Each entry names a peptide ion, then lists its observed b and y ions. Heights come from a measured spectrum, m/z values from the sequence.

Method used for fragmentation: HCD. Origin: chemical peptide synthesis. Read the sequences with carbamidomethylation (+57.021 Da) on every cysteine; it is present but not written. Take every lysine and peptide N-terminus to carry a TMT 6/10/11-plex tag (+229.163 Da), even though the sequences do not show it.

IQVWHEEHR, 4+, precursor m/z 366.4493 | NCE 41
156.593 4 [y2^2]
175.119 98 [y1]
312.178 68 [y2]
343.254 100 [b1]
354.165 30 [y5^2]
441.220 30 [y3]
471.313 36 [b2]
570.263 66 [y4]
570.381 3 [b3]
707.322 23 [y5]
893.401 2 [y6]

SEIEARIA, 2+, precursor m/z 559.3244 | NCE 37
203.139 1 [y2]
317.202 1 [b1]
359.240 1 [y3]
430.277 10 [y4]
446.245 4 [b2]
458.258 11 [b6^2]
514.801 1 [b7^2]
559.320 100 [y5]
672.404 2 [y6]
688.371 9 [b4]
759.409 2 [b5]
801.446 1 [y7]

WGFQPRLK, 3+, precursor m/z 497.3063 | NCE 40
371.760 19 [y4^2]
376.276 80 [y1]
416.250 27 [b1]
435.790 3 [y5^2]
473.271 100 [b2]
489.360 72 [y2]
501.280 18 [b6^2]
509.324 4 [y6^2]
537.835 31 [y7^2]
557.822 2 [b7^2]
620.339 87 [b3]
742.514 11 [y4]
748.398 44 [b4]
845.451 6 [b5]
870.572 4 [y5]
1017.641 2 [y6]
1074.662 18 [y7]

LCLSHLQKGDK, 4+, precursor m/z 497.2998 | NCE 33
343.254 6 [b1]
376.276 30 [y1]
382.913 5 [y6^3]
420.734 37 [b5^2]
428.599 22 [y7^3]
453.295 31 [y4^2]
457.610 5 [y8^3]
477.276 11 [b6^2]
480.292 12 [b8^3]
491.303 5 [y2]
503.285 14 [b2]
517.324 91 [y5^2]
537.641 4 [b10^3]
541.305 7 [b7^2]
548.324 14 [y3]
548.648 5 [y10^3]
573.866 100 [y6^2]
616.369 15 [b3]
642.395 22 [y7^2]
685.911 10 [y8^2]
703.401 47 [b4]
840.460 10 [b5]

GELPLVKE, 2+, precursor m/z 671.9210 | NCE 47
287.192 21 [b1]
416.234 100 [b2]
505.318 22 [y2]
529.318 42 [b3]
598.394 2 [b7^2]
604.387 11 [y3]
626.371 18 [b4]
717.471 3 [y4]
739.455 17 [b5]
814.524 15 [y5]
838.524 4 [b6]
927.608 1 [y6]

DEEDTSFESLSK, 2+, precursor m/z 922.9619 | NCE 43
345.197 100 [b1]
376.276 44 [y1]
463.308 47 [y2]
474.240 47 [b2]
576.392 13 [y3]
603.282 28 [b3]
663.424 20 [y4]
718.309 89 [b4]
792.466 6 [y5]
819.357 19 [b5]
906.389 21 [b6]
939.535 4 [y6]
1053.457 7 [b7]
1127.615 3 [y8]
1182.500 11 [b8]
1269.532 5 [b9]

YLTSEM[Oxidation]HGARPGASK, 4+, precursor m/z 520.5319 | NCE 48
344.713 11 [y5^2]
370.551 20 [y9^3]
376.276 40 [y1]
393.234 100 [b1]
422.764 3 [y6^2]
458.282 10 [y7^2]
463.308 25 [y2]
486.793 83 [y8^2]
506.318 56 [b2]
534.345 10 [y3]
555.323 26 [y9^2]
591.366 17 [y4]
607.365 30 [b3]
688.419 45 [y5]
694.397 23 [b4]
823.440 20 [b5]